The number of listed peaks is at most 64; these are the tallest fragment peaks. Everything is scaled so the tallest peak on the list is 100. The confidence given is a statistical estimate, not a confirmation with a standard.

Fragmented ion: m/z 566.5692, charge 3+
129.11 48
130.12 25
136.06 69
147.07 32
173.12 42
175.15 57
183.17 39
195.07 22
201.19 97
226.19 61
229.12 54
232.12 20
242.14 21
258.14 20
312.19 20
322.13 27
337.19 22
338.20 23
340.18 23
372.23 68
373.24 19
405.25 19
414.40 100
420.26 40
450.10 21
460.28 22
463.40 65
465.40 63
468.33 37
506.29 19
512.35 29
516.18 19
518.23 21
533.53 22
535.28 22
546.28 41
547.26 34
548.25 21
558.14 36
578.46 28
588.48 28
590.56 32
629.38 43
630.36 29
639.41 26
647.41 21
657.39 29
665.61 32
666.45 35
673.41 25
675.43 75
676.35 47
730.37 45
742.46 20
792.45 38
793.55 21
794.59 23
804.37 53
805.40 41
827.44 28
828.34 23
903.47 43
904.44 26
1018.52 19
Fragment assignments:
mz,ion
175.15,y1 +R
535.28,y5
512.35,y9 2+
226.19,b2 +KP
588.48,b6
675.43,b7 +S
338.20,b7 2+
518.23,y5-NH3
657.39,b7-H2O
533.53,b11-H3PO4 2+
647.41,a7
420.26,y4 or b4
463.40,y9-H3PO4 2+ or y8 2+
Best hit: KPPPPASPGS[Phospho]S[Phospho]DSSAR
Estimated probability: 0.95
Elemental formula: C64H106N20O30P2; Calculated monoisotopic mass: 1696.6859 Da; Precursor error: -0.1 ppm; Share of listed intensity explained: 22%; Bond coverage: 5 of 15; From protein: Microtubule-associated protein 1S (Map1s, Q8C052); Species: Mus musculus; Order not shown by the fragments: K1-P2, P3-A6, P8-S11, D12-A15

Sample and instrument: The material is from Mus musculus. Instrument: Orbitrap Fusion Lumos. Fragment tolerance: 0.5 m/z.